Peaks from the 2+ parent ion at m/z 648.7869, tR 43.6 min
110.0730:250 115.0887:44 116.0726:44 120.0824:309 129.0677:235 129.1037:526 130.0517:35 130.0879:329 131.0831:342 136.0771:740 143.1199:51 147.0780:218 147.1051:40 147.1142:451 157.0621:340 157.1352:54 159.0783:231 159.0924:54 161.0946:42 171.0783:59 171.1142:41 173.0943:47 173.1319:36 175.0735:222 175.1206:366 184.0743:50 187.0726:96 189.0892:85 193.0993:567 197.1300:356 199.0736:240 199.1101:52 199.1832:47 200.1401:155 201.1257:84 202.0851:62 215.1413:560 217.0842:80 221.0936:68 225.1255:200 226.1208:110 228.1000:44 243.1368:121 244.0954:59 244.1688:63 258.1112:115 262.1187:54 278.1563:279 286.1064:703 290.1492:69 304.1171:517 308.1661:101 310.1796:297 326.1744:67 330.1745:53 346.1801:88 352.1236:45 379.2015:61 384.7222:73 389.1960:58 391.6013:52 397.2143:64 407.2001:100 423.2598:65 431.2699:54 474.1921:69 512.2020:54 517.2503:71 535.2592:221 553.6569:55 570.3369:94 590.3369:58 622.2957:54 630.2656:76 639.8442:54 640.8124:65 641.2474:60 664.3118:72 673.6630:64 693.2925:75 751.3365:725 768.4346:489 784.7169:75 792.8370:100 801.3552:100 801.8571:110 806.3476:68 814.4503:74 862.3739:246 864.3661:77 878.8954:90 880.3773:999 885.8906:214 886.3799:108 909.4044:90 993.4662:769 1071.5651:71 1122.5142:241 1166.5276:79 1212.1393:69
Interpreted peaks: 147.1142 is y1 +K | 278.1563 is y2 +M | 407.2001 is y3 +E | 535.2592 is y4 +Q | 751.3365 is y6 +SE | 880.3773 is y7 +E | 993.4662 is y8 +I | 1122.5142 is y9 +E | 175.0735 is b2 +SS | 304.1171 is b3 +E | 129.1037 is y1-H2O | 130.0879 is y1-NH3 | 517.2503 is y4-H2O | 862.3739 is y7-H2O | 157.0621 is b2-H2O | 286.1064 is b3-H2O | 147.0780 is a2
Peptide: SSEIESEQEMK
Confidence in the match: almost certain
Elemental formula: C51H85N13O24S; Theoretical neutral mass: 1295.5551 Da; Precursor error: +3.2 ppm; Measured neutral mass: 1295.559 Da

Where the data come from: The sample originates from Homo sapiens. Which fragmentation method? HCD.